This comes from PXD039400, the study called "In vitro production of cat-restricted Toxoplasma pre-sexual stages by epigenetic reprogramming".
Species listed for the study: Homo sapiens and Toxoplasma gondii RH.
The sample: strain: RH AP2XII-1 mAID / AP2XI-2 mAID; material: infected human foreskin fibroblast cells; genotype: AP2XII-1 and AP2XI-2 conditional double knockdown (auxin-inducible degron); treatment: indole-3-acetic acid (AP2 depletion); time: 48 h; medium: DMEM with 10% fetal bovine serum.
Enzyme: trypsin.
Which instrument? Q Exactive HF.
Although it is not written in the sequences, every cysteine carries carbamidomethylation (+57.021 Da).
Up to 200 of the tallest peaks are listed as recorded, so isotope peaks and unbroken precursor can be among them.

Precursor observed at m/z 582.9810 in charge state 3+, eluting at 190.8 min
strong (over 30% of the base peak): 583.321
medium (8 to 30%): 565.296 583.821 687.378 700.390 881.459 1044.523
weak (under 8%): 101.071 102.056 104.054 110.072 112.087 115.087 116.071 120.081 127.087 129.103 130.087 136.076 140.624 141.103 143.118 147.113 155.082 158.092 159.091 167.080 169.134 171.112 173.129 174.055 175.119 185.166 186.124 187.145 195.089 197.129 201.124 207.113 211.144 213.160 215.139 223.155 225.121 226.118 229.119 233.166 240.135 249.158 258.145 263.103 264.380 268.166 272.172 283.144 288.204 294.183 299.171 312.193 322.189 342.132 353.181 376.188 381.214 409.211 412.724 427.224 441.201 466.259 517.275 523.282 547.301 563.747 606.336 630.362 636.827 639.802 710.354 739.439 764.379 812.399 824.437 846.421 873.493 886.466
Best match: TLIFDLYGHGLSASPR - near certain
Modified residues: none
Molecular formula: C80H123N21O23
Calculated mass: 1745.9101 Da
Bonds covered: 11 of 15
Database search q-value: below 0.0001
Source protein: Hydrolase, alpha/beta fold family domain containing protein (BN1205_072880, B9QAV2)
Taxon: Toxoplasma gondii
Neutral mass: 1745.921 Da
Explained peaks: imm(H) (110.072), imm(R-NH3) (112.087), imm(F) (120.081), imm(Y) (136.076), internal-GL-CO (143.118), y1-NH3 (158.092), internal-GL (171.112), internal-LS-CO (173.129), y1 (175.119), a2 (187.145), internal-GH (195.089), b2-H2O (197.129), internal-LS (201.124), y4-NH3^2+ (207.113), b2 (215.139), internal-DL (229.119), internal-GLS-H2O (240.135), internal-GLS (258.145), internal-FD (263.103), y2 (272.172), internal-IFD (376.188), y8^2+ (412.724), y5 (517.275), y6 (630.362), y12^2+ (636.827), y7 (687.378), y13^2+ (710.354), y8 (824.437), y9 (881.459), y10 (1044.523)